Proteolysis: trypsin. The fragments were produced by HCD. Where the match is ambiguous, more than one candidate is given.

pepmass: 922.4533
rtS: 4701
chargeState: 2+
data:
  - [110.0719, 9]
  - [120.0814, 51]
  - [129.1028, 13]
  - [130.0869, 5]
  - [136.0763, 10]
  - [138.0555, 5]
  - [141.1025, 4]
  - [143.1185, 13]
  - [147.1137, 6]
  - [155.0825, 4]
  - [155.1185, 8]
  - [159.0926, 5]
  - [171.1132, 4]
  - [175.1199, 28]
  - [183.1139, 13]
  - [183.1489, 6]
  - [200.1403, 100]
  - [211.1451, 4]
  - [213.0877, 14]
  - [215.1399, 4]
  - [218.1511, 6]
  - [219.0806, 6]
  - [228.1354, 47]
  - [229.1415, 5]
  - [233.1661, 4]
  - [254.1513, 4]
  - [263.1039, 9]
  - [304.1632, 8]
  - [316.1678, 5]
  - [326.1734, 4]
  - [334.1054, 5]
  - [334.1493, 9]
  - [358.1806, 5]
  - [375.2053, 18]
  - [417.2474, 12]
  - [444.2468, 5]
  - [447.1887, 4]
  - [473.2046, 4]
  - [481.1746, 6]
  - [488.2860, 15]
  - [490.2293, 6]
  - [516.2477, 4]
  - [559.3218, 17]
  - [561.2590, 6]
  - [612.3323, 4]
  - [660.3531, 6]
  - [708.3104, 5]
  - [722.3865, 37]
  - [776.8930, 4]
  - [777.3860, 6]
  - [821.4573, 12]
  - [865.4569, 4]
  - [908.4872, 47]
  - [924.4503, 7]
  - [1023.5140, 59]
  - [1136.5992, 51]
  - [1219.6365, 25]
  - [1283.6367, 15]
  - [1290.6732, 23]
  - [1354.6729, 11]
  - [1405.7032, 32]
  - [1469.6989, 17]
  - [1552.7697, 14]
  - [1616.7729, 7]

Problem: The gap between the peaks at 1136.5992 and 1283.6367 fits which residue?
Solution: The peaks are 147.0375 apart, matching methionine (M) with oxidation with residue mass 147.0354.

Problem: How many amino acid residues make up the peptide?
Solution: 16 amino acid residues.

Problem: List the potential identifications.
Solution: NLFDAM[Oxidation]LDSVYAALER
Posterior probability: 0.90

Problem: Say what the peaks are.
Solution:
  200.1403 a2
  1023.5140 y9
  120.0814 imm F
  1136.5992 y10
  908.4872 y8
  228.1354 b2
  722.3865 y6
  1405.7032 y13-CH4SO
  175.1199 y1
  1219.6365 y11-CH4SO
  1290.6732 y12-CH4SO
  375.2053 b3
  1469.6989 y13
  559.3218 y5
  1283.6367 y11
  488.2860 y4
  1552.7697 y14-CH4SO
  821.4573 y7
  417.2474 y3
  1354.6729 y12
  136.0763 imm Y
  263.1039 internal FD
  304.1632 y2
  1616.7729 y14
  481.1746 internal FDAM[Oxidation]
  219.0806 internal AM[Oxidation]
  490.2293 b4
  229.1415 b2 isotope
  358.1806 b3-NH3
  708.3104 b6
  334.1054 internal DAM[Oxidation]
  473.2046 b4-NH3

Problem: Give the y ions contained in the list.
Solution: y1, y2, y3, y4, y5, y6, y7, y8, y9, y10, y11, y12, y13 and y14.

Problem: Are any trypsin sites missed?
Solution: Count: 0.